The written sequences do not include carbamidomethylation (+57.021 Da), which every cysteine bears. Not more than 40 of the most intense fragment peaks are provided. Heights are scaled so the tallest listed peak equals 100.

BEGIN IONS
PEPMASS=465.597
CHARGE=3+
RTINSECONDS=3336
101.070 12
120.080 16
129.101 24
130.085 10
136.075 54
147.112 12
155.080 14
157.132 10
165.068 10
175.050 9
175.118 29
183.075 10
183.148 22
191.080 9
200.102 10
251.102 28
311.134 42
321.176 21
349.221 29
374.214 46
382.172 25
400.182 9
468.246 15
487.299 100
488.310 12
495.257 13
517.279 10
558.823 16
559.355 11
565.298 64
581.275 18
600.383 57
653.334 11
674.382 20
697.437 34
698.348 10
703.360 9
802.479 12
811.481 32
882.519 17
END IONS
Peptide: Q(+0.98)AQALAGGPLIQAR
Confidence: 0.75
Alternatives: QAQ(+0.98)ALAGGPLIQAR (prob. 0.20)
The fragments leave the site open.
Annotated peaks for the first candidate: 101.070 [imm. Q], 155.080 [GP internal], 175.118 [y1], 183.075 [b2-18], 200.102 [AQ internal], 311.134 [b3-18], 349.221 [y6^2+], 374.214 [y3], 382.172 [b4-18], 400.182 [b4], 487.299 [y4], 495.257 [b5-18], 600.383 [y5], 697.437 [y6], 698.348 [b8], 811.481 [y8], 882.519 [y9]

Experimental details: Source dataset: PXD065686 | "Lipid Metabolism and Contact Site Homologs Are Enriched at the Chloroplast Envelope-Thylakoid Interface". In terms of species, the sample is from Lathyrus oleraceus. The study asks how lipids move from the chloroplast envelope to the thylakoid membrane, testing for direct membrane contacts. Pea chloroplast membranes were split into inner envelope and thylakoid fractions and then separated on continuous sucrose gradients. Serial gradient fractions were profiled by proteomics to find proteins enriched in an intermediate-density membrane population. Conditions of this sample: material: chloroplast membrane fraction; extract: sucrose gradient membrane fraction, in-gel tryptic digest. Protease for the digest: trypsin. Instrument of acquisition: Orbitrap Eclipse.